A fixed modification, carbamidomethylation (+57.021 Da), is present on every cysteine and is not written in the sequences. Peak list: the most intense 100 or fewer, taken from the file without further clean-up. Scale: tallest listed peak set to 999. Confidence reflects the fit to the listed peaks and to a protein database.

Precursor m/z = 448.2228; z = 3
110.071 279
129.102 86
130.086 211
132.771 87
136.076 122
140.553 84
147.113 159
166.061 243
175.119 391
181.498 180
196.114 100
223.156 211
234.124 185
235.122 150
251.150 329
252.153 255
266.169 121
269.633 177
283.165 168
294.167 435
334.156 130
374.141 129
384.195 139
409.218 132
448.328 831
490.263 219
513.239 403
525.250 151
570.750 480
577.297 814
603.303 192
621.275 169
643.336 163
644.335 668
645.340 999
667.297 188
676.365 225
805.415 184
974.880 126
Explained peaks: 175.119 (y1); 490.263 (y4); 577.297 (y5); 676.365 (y6); 805.415 (y7); 525.250 (y9²⁺); 294.167 (b2); 196.114 (b3²⁺); 269.633 (b4²⁺); 667.297 (b5); 334.156 (b5²⁺); 603.303 (b5-CH4SO); 266.169 (a2); 374.141 (int PM(ox)E); 110.071 (immonium H)
Likeliest peptide: RHPM(ox)EVSSLDR
Confidence: near certain, 99%
Also possible: -
Mods: oxidation on M4 | Formula: C54H91N19O19S | Calculated mass: 1341.6459 Da | Precursor error: +0.5 ppm | Explained intensity: 36% | Bonds covered: 7 of 10 | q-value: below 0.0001 | Organism: Toxoplasma gondii

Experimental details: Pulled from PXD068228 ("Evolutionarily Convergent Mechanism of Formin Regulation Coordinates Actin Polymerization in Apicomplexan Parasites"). Origin (species): Toxoplasma gondii ME49. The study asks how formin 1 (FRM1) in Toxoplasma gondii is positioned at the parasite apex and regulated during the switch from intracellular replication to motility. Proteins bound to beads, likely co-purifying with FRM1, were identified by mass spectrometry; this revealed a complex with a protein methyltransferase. Sample details: strain: ME49; extract: in-gel tryptic digest. The digesting enzyme was trypsin. The mass spectrometer used for acquisition was Orbitrap Eclipse.